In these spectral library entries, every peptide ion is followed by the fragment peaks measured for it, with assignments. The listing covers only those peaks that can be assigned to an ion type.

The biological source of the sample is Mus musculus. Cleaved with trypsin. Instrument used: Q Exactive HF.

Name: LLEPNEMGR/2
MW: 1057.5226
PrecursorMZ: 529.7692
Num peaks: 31
86.097 97 immonium L/I
102.055 7 immonium E
112.087 3 immonium R-NH3
158.092 3 y1-NH3
175.118 12 y1
199.180 100 a2
212.102 7 int. PN
215.138 5 int. LE-CO
226.082 2 int. NE-H2O
227.175 39 b2
232.141 13 y2
243.136 6 int. LE
244.091 8 int. NE
323.136 8 int. EPN-H2O
341.147 11 int. EPN
343.655 2 y6-NH3(2+)
346.152 3 y3-NH3
352.163 7 y6(2+)
356.219 1 b3
363.182 19 y3
375.136 2 int. NEM
472.182 2 int. PNEM
474.211 2 y4-H2O
492.226 7 y4
589.246 6 y5-NH3
606.269 11 y5
686.287 5 y6-NH3
703.318 59 y6
814.356 5 y7-H2O
815.341 2 y7-NH3
832.357 9 y7
Match probability: 0.99